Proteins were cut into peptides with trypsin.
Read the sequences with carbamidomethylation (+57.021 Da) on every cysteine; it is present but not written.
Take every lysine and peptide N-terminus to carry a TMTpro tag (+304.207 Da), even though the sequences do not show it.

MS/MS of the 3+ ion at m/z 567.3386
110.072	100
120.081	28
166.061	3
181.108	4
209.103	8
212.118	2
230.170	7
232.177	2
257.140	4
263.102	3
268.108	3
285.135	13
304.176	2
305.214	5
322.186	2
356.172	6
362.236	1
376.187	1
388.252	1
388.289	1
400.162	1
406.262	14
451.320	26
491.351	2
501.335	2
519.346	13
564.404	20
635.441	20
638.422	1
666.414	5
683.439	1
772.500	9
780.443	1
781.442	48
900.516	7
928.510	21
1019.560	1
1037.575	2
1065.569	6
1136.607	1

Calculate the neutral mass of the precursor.
Multiplying (m/z − 1.00728) by 3 gives a neutral mass of 1698.994 Da.

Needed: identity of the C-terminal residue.
K = lysine.

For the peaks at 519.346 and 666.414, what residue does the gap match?
Taking the difference yields 147.068, in agreement with phenylalanine (F), residue mass 147.068.

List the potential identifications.
- TIFDFHAIK, 99%

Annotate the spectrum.
110.072 = H immonium; 120.081 = F immonium; 181.108 = internal-HA-CO; 209.103 = internal-HA; 257.140 = internal-FH-CO; 263.102 = internal-FD; 285.135 = internal-FH; 305.214 = tag ion; 322.186 = internal-HAI; 356.172 = internal-FHA; 376.187 = internal-IFD; 400.162 = internal-DFH; 406.262 = b1; 451.320 = y1; 491.351 = a2; 501.335 = b2-H2O; 519.346 = b2; 564.404 = y2; 635.441 = y3; 638.422 = a3; 666.414 = b3; 772.500 = y4; 781.442 = b4; 900.516 = a5; 928.510 = b5; 1037.575 = a6; 1065.569 = b6; 1136.607 = b7